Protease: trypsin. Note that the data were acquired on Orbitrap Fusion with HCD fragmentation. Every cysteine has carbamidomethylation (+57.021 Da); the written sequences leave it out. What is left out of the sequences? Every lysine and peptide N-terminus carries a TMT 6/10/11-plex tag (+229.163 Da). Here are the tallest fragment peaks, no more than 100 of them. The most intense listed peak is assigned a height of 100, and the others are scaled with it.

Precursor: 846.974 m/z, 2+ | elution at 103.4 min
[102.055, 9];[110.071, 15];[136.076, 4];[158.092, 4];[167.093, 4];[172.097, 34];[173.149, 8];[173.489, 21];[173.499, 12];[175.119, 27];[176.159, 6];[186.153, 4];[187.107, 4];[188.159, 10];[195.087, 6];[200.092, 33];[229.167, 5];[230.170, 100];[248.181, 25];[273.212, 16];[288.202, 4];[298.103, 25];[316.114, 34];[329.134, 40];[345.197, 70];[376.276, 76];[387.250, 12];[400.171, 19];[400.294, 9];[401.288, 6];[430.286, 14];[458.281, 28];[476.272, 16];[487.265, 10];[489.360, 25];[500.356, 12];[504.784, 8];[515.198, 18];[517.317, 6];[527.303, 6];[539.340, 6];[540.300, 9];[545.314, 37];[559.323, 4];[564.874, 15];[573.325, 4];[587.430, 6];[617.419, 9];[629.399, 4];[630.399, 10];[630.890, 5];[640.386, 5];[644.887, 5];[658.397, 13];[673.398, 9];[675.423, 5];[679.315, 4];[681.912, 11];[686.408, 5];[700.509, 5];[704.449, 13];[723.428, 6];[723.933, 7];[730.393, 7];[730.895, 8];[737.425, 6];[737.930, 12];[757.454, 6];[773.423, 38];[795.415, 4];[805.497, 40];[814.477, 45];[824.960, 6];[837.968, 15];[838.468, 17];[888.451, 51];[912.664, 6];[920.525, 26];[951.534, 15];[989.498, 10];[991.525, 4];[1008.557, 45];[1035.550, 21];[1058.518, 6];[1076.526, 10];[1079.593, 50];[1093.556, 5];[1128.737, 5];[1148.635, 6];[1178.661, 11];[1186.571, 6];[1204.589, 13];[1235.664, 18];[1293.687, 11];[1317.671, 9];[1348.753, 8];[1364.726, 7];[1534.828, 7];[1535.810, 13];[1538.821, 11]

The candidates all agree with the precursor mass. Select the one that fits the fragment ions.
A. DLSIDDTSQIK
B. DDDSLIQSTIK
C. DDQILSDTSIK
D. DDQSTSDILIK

Answer: A (DLSIDDTSQIK).

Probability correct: 99%
What each peak is: 230.170 [tag ion] | 345.197 [b1] | 376.276 [y1] | 430.286 [a2] | 458.281 [b2] | 489.360 [y2] | 517.317 [a3] | 527.303 [b3-H2O] | 545.314 [b3] | 617.419 [y3] | 630.399 [a4] | 640.386 [b4-H2O] | 658.397 [b4] | 704.449 [y4] | 773.423 [b5] | 805.497 [y5] | 837.968 [p-H2O(2+)] | 838.468 [p-NH3(2+)] | 888.451 [b6] | 920.525 [y6] | 989.498 [b7] | 1035.550 [y7] | 1058.518 [b8-H2O] | 1076.526 [b8] | 1148.635 [y8] | 1186.571 [b9-H2O] | 1204.589 [b9] | 1235.664 [y9] | 1317.671 [b10] | 1348.753 [y10]